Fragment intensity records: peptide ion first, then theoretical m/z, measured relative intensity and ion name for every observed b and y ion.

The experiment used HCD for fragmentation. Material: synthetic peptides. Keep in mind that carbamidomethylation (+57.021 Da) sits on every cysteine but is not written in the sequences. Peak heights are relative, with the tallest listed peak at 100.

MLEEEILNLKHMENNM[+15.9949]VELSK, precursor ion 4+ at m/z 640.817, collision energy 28
147.113	81	y1
234.145	31	y2
245.132	86	b2
347.229	22	y3
374.174	12	b3
476.271	27	y4
503.217	11	b4
575.340	28	y5
605.776	10	y10^2+
613.631	8	b15^3+
643.669	12	y16^3+
674.305	18	y11^2+
675.858	8	b11^2+
686.683	13	y17^3+
722.375	10	y6
729.698	25	y18^3+
738.353	20	y12^2+
741.378	11	b12^2+
772.712	96	y19^3+
794.895	21	y13^2+
805.385	29	b20^3+
805.899	9	b13^2+
810.407	100	y20^3+
836.418	20	y7
851.916	70	y14^2+
908.458	77	y15^2+
950.461	24	y8
1029.522	25	y17^2+
1094.043	18	y18^2+
1347.603	8	y11

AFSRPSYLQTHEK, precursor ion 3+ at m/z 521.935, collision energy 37
147.113	11	y1
207.111	3	y3^2+
219.113	14	b2
231.627	2	b4^2+
257.635	1	y4^2+
276.155	26	y2
280.153	1	b5^2+
306.145	1	b3
321.664	1	y5^2+
323.669	2	b6^2+
378.206	4	y6^2+
405.201	4	b7^2+
413.214	43	y3
461.743	2	b8^2+
462.246	15	b4
514.262	43	y4
551.780	6	y9^2+
559.299	1	b5
576.296	1	b10^2+
629.831	5	y10^2+
642.321	30	y5
644.825	1	b11^2+
646.331	30	b6
673.347	100	y11^2+
709.347	1	b12^2+
746.881	46	y12^2+
755.405	20	y6
809.394	54	b7
918.468	4	y7
922.478	10	b8
1005.500	2	y8
1050.537	2	b9
1102.553	12	y9
1151.584	2	b10

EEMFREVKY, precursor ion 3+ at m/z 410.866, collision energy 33
182.081	100	y1
259.092	3	b2
310.176	32	y2
347.698	21	y5^2+
409.245	6	y3
421.232	63	y6^2+
486.752	32	y7^2+
538.287	2	y4
551.273	2	y8^2+
693.302	6	b5
694.388	6	y5
841.457	12	y6